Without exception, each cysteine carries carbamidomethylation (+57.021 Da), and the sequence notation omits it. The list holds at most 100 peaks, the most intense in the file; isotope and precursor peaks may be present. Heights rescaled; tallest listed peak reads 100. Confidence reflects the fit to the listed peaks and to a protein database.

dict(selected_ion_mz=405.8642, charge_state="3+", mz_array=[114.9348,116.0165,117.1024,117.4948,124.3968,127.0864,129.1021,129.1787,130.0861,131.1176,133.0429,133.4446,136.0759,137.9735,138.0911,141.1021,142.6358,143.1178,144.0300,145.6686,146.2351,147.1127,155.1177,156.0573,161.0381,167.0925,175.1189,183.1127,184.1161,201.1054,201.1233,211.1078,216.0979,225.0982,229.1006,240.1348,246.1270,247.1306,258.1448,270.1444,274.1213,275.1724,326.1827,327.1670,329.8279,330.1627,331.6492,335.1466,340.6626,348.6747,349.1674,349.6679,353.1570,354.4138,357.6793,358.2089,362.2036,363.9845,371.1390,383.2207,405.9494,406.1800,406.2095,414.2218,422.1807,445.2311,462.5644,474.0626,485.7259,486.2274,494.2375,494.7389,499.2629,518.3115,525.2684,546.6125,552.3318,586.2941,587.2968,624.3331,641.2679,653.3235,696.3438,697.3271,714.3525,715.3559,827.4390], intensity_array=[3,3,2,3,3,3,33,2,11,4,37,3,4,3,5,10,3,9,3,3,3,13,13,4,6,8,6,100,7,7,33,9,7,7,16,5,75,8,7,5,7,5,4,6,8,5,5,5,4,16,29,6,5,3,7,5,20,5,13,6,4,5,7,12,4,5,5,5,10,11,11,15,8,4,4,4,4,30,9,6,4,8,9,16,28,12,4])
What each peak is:
- y1, 147.1127
- y2, 275.1724
- y2^2, 138.0911
- y3, 362.2036
- y4, 499.2629
- y5, 586.2941
- y6, 714.3525
- y6^2, 357.6793
- y7, 827.4390
- y7^2, 414.2218
- y8^2, 494.2375
- y8^3, 329.8279
- y1-H2O, 129.1021
- y1-NH3, 130.0861
- y2-NH3, 258.1448
- y6-H2O, 696.3438
- y6-NH3, 697.3271
- y6-H2O^2, 348.6747
- y6-NH3^2, 349.1674
- y8-NH3^2, 485.7259
- b2-H2O, 211.1078
- b3-H2O, 371.1390
- a2, 201.1233
- int. QSH-H2O, 335.1466
- int. QSH, 353.1570
- immonium C(cam), 133.0429
- y8^3 13C, 330.1627
- y6-NH3^2 13C, 349.6679
- y8-NH3^2 13C, 486.2274
- y5 13C, 587.2968
- y6 13C, 715.3559
ID: EVCIQSHSQK
Posterior probability: 0.99
Modified residues: only the fixed ones | Monoisotopic mass: 1214.5714 Da | Mass error: -0.5 ppm | Matched intensity: 48% | Bonds covered: 8 of 9

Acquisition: Sample origin: Plasmodium berghei anka.